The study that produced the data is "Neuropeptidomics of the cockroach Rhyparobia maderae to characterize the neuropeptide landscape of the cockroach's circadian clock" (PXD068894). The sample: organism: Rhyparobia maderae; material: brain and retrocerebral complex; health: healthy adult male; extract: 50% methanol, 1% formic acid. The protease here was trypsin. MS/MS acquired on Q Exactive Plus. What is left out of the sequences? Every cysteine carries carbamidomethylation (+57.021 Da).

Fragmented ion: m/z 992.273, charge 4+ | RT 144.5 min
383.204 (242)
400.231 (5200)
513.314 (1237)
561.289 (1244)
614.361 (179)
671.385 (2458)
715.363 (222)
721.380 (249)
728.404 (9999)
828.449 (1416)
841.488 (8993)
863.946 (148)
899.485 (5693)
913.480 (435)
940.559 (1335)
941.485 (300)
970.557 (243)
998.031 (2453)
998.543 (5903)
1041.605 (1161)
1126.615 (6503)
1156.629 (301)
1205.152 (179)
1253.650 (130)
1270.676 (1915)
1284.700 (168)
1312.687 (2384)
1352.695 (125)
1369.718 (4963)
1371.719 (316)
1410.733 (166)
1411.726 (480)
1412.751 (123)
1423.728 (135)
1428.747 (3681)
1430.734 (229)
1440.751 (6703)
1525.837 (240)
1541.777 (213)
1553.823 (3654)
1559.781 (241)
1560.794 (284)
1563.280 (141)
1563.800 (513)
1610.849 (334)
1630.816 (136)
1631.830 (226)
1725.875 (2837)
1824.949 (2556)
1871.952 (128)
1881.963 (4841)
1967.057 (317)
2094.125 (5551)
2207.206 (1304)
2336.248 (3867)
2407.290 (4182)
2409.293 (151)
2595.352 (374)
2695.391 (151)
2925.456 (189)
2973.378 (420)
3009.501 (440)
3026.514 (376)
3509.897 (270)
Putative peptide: RHD(-h2o)GLPGLAVQWGAIGDVGIVLEAMGTNDTVIGGTLPQR [fairly high, 85%]
Matched intensity: 97% | Observed mass: 3965.063 Da
Peaks accounted for:
400.23 → y3
513.31 → y4
614.36 → y5
671.39 → y6
728.40 → y7
841.49 → y8
940.56 → y9
1041.61 → y10
1156.63 → y11
1270.68 → y12
1371.72 → y13
1428.75 → y14
1559.78 → y15
1630.82 → y16
561.29 → b5
715.36 → b7
828.45 → b8
899.49 → b9
998.54 → b10
1126.62 → b11
1312.69 → b12
1369.72 → b13
1440.75 → b14
1553.82 → b15
1610.85 → b16
1725.88 → b17
1824.95 → b18
1881.96 → b19
941.49 → b19(2+)
998.03 → b20(2+)
2094.13 → b21
2207.21 → b22
2336.25 → b23
2407.29 → b24
2595.35 → b26
2925.46 → b29
3026.51 → b30
1563.28 → b31(2+)
383.20 → y3-NH3
1253.65 → y12-NH3
1410.73 → y14-H2O
1411.73 → y14-NH3
1541.78 → y15-H2O
1560.79 → y31-H2O(2+)
1352.70 → b13-NH3
1423.73 → b14-NH3
3009.50 → b30-NH3
970.56 → a10
1284.70 → a12
1412.75 → a14
1525.84 → a15
1631.83 → y16 iso1